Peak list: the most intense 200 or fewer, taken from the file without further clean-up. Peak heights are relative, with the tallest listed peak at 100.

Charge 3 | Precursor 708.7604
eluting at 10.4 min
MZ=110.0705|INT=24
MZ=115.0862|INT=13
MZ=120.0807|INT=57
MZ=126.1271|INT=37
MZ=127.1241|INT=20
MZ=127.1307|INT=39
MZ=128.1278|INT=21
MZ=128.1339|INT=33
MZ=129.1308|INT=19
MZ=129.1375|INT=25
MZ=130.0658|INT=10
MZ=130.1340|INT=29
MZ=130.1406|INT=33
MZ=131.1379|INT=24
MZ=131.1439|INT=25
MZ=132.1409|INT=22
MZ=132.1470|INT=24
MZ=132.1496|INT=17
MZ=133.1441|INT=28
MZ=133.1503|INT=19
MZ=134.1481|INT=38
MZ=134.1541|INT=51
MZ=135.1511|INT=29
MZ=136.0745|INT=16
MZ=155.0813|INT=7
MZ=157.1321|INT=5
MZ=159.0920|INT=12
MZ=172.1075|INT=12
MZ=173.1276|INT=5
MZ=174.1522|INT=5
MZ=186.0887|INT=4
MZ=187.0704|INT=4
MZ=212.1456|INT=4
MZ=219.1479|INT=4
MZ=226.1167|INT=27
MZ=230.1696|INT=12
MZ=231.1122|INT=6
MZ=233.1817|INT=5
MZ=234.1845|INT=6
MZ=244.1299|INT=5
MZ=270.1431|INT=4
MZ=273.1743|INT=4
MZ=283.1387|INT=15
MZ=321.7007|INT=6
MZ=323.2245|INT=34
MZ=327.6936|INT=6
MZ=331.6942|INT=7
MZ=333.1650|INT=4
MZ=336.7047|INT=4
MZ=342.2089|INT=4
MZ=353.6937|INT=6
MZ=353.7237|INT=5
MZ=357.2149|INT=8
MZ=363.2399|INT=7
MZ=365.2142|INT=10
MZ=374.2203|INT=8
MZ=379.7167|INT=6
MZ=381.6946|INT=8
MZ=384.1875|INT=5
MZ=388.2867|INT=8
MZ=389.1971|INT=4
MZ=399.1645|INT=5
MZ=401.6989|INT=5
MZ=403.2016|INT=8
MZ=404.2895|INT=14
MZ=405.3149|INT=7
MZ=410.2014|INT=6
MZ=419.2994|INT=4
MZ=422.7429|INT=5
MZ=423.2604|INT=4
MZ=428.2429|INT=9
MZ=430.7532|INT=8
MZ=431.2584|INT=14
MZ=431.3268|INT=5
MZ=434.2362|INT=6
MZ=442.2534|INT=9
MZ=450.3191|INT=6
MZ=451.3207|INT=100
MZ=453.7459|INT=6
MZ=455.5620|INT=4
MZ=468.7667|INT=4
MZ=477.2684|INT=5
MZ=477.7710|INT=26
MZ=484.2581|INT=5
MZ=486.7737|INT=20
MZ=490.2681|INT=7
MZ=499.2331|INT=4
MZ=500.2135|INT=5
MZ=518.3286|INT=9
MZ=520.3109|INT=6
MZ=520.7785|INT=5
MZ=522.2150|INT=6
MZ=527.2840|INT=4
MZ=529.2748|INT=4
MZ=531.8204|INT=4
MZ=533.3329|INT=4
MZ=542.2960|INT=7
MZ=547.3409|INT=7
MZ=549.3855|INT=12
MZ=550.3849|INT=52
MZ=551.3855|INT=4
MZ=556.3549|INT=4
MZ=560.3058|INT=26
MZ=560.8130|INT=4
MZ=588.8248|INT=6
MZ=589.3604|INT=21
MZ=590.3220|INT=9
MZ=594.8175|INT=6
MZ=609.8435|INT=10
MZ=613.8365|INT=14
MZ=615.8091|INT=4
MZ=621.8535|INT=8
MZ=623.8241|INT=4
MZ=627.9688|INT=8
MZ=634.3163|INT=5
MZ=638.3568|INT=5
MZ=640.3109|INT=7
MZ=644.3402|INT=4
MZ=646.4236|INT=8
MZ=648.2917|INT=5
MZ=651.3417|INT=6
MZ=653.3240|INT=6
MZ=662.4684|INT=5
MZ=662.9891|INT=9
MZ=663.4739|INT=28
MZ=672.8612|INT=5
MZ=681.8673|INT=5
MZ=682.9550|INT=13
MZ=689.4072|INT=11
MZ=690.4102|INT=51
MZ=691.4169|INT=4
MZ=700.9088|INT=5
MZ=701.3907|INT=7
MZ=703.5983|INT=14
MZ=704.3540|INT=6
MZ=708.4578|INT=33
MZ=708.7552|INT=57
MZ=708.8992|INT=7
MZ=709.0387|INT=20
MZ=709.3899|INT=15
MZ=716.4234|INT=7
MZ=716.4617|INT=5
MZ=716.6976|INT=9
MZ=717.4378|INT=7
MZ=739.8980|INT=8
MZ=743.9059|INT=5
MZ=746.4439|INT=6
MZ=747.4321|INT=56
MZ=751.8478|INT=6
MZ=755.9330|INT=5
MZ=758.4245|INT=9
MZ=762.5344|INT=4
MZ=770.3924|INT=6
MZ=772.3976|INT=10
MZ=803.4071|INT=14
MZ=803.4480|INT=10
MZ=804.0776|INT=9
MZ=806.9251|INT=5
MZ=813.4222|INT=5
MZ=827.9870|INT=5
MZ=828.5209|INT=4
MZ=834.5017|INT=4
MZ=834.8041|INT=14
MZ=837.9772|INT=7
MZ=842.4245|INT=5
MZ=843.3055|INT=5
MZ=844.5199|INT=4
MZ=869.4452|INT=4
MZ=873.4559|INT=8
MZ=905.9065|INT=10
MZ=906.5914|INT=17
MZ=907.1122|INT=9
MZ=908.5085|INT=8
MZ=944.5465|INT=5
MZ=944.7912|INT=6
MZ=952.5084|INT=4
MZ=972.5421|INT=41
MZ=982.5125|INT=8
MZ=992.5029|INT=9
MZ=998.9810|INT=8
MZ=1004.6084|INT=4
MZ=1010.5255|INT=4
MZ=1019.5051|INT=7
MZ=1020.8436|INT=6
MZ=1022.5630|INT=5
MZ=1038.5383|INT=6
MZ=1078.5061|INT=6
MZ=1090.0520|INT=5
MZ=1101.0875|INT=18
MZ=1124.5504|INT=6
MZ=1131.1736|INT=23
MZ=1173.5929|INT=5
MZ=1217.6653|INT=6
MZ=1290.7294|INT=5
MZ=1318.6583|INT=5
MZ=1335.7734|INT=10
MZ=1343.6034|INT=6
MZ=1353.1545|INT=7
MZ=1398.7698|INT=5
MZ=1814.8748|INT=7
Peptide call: [+304.2071]-VNATGPQFVSGVIVK[+304.2071]
Probability: 0.99
Molecular formula: C85[13C]14H164N20[15N]4O26; Share of listed intensity explained: 45%; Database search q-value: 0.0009; Protein: La-related protein 7 (LARP7, Q4G0J3); Observed mass: 2123.259 Da; Residues the ladder does not order: P6-Q7, F8-V9, S10-G11
What each peak is: [(451.3207, "y(1)"), (550.3849, "y(2)"), (663.4739, "y(3)"), (762.5344, "y(4)"), (906.5914, "y(6)"), (404.2895, "b(1)"), (518.3286, "b(2)"), (589.3604, "b(3)"), (690.4102, "b(4)"), (747.4321, "b(5)"), (972.5421, "b(7)"), (944.5465, "a(7)"), (226.1167, "VSG-H2O internal"), (244.1299, "VSG internal"), (283.1387, "GPQ internal"), (357.2149, "SGVI internal"), (384.1875, "TGPQ internal"), (120.0807, "imm(F)"), (126.1271, "reporter ion"), (127.1241, "reporter ion"), (127.1307, "reporter ion"), (128.1278, "reporter ion"), (128.1339, "reporter ion"), (129.1308, "reporter ion"), (129.1375, "reporter ion"), (130.1340, "reporter ion"), (130.1406, "reporter ion"), (131.1379, "reporter ion"), (131.1439, "reporter ion"), (132.1409, "reporter ion"), (132.1470, "reporter ion"), (132.1496, "reporter ion"), (133.1441, "reporter ion"), (133.1503, "reporter ion"), (134.1481, "reporter ion"), (134.1541, "reporter ion"), (135.1511, "reporter ion"), (551.3855, "y(2) isotope"), (691.4169, "b(4) isotope")]

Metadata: The sample under study is from Homo sapiens. Cleavage enzyme: trypsin. Peptides were fragmented with HCD and the spectra were recorded on Orbitrap Astral.